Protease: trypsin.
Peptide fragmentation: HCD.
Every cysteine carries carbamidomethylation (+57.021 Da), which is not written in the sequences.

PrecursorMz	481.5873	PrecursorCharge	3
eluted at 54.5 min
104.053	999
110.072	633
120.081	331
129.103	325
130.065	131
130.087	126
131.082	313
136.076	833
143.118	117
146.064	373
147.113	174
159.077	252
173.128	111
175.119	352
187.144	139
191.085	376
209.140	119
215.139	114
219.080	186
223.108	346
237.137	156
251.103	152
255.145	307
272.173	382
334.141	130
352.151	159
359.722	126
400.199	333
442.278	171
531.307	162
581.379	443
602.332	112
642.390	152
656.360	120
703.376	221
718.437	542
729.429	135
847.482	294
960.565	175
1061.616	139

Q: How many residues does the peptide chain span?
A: 12 residues long.

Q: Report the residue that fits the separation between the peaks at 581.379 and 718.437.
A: A difference of 137.058 is observed; it matches histidine (H), residue mass 137.059.

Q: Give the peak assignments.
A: 104.05 is immonium M, 110.07 is immonium H, 136.08 is immonium Y, 175.12 is y1, 187.14 is internal TL-CO, 191.09 is a2, 209.14 is internal HV-CO, 215.14 is internal TL, 219.08 is b2, 223.11 is internal SY-CO, 237.14 is internal HV, 251.10 is internal SY, 255.15 is y2-NH3, 272.17 is y2, 334.14 is internal SYT-H2O, 352.15 is internal SYT, 359.72 is y6^2, 531.31 is y9^2, 581.38 is y5, 656.36 is y11^2, 718.44 is y6, 847.48 is y7, 960.57 is y8, 1061.62 is y9

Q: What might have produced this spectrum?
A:
- MSYTLQ[+0.9840]HVPIPR 0.99

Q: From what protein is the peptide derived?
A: Glycine N-acyltransferase (GLYAT, Q6IB77), residues 275 to 286.

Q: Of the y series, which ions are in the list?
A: y1, y2, y5, y6, y7, y8, y9 and y11.

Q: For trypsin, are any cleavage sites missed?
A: None.

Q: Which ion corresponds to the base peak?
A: m/z 104.053 corresponds to immonium M, i.e. the immonium ion of methionine.